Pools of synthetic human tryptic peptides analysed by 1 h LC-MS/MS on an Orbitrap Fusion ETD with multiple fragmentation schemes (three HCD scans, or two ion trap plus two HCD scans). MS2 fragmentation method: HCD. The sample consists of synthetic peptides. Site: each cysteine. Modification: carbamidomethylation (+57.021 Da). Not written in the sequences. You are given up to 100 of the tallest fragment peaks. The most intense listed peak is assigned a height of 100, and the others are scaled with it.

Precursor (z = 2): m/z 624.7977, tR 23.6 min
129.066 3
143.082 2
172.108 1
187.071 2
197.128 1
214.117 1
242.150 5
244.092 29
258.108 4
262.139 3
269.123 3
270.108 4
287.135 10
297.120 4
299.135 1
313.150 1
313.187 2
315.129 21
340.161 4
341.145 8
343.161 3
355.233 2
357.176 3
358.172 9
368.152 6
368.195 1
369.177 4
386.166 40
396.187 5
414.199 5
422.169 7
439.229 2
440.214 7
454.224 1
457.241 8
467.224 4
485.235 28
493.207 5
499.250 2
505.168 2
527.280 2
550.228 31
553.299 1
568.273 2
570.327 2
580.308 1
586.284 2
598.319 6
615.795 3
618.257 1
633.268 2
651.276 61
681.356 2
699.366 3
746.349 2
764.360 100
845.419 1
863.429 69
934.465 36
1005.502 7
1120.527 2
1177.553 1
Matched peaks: [(262.139, "y2 +DK"), (422.169, "y3 +C"), (493.207, "y4 +A"), (550.228, "y5 +G"), (651.276, "y6 +T"), (764.360, "y7 +I"), (863.429, "y8 +V"), (934.465, "y9 +A"), (1005.502, "y10 +A"), (1120.527, "y11 +D"), (1177.553, "y12 +G"), (129.066, "b2 +AG"), (244.092, "b3 +D"), (315.129, "b4 +A"), (386.166, "b5 +A"), (485.235, "b6 +V"), (598.319, "b7 +I"), (699.366, "b8 +T"), (633.268, "y6-H2O"), (746.349, "y7-H2O"), (845.419, "y8-H2O"), (297.120, "b4-H2O"), (368.152, "b5-H2O"), (467.224, "b6-H2O"), (580.308, "b7-H2O"), (681.356, "b8-H2O"), (287.135, "a4"), (358.172, "a5"), (457.241, "a6"), (570.327, "a7"), (615.795, "p-H2O++"), (143.082, "int. AA"), (187.071, "int. DA"), (242.150, "int. AAV"), (258.108, "int. DAA"), (355.233, "int. AAVI"), (357.176, "int. DAAV")]
Candidate peptides:
  AGDAAVITGACDK (secure)
Share of listed intensity explained: 89% | Backbone bonds with an ion: 11 of 12 | Observed mass: 1247.581 Da | Residues the ladder does not order: D12-K13